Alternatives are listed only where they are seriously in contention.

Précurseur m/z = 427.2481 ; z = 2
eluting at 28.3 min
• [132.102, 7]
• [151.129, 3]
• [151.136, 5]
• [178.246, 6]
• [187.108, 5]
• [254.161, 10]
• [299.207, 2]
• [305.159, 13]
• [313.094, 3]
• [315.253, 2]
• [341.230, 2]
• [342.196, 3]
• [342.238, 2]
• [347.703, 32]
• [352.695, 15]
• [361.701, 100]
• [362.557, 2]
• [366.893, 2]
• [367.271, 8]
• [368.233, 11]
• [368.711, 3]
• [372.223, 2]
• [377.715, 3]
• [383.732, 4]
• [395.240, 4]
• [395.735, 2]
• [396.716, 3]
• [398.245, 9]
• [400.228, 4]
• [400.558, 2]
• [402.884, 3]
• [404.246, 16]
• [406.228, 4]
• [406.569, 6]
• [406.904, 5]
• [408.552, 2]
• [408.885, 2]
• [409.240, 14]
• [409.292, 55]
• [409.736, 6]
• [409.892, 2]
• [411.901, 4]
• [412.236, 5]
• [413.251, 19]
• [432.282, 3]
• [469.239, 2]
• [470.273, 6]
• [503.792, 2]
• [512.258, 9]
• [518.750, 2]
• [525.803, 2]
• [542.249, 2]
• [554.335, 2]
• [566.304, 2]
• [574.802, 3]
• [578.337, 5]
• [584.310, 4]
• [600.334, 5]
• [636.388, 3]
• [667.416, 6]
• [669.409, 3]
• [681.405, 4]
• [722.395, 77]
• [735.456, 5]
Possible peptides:
1. RPGSGGPLL | 40%
2. SPRGGGPLI | 20%
3. another sequence or form | 40%
What each peak is for the first candidate: 132.102 = y1, 342.238 = y3, 600.334 = y7, 254.161 = b2, 512.258 = b6, 305.159 = b7 2+, 722.395 = b8, 361.701 = b8 2+, 352.695 = b8-H2O 2+

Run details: Origin (species): Homo sapiens. HLA class I immunoaffinity purification with pan-HLA antibody W6/32 from CD34-enriched progenitor cells; peptides separated on 25 cm PepMap nano-LC column, 90 min gradient, Orbitrap Fusion Lumos, data-dependent top-speed CID, m/z 400–650. Recorded for this sample: material: CD34-enriched hematopoietic progenitor cells from mobilized blood; clinical group: benign (no hematological malignancy); extract: HLA class I peptides (W6/32 immunoaffinity); method: nano-LC-MS/MS, Orbitrap Fusion Lumos, CID, positive. These peptides were analyzed without prior protease digestion. Fragmented by CID.